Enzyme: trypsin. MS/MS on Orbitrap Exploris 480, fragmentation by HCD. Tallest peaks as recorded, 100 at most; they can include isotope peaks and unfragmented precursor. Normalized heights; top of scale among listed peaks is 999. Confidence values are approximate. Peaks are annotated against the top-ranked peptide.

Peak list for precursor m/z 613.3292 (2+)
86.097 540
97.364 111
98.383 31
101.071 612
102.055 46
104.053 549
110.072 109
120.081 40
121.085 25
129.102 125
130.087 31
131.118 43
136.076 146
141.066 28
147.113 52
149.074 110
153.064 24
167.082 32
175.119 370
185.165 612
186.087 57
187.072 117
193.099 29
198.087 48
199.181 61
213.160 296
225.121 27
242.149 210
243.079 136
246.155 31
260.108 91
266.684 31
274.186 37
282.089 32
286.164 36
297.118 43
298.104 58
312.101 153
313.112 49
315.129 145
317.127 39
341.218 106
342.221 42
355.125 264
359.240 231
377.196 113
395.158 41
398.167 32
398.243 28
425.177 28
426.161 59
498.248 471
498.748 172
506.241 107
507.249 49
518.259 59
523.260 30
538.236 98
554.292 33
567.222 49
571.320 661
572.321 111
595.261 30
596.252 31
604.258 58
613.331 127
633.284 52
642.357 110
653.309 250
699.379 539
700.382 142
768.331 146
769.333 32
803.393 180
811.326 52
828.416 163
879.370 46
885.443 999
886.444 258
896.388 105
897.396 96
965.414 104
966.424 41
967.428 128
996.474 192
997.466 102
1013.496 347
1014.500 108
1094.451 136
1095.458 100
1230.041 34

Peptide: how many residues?
12 residues long.

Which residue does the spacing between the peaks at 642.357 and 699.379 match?
The match is glycine (G): gap 57.022, residue mass 57.021.

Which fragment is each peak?
175.119 = y1+; 359.240 = y3+; 571.320 = y5+; 642.357 = y6+; 699.379 = y7+; 828.416 = y8+; 885.443 = y9+; 1013.496 = y10+; 213.160 = b2+; 341.218 = b3+; 398.243 = b4+; 554.292 = y5-NH3+; 996.474 = y10-NH3+; 498.248 = y10-H2O++; 185.165 = a2+; 613.331 = precursor++; 186.087 = int QG; 187.072 = int GE; 242.149 = int LQ; 297.118 = int QGE-H2O; 315.129 = int QGE; 86.097 = imm. L/I; 101.071 = imm. Q; 102.055 = imm. E; 342.221 = b3+ M+1; 498.748 = y10-H2O++ M+1; 572.321 = y5+ M+1; 700.382 = y7+ M+1; 886.444 = y9+ M+1; 1014.500 = y10+ M+1

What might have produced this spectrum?
1) VLQGEGAPDALR (prob. 99%)

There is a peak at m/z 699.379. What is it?
The ion observed at m/z 699.379 is y7+. It represents the last 7 residues (GAPDALR), charge 1+.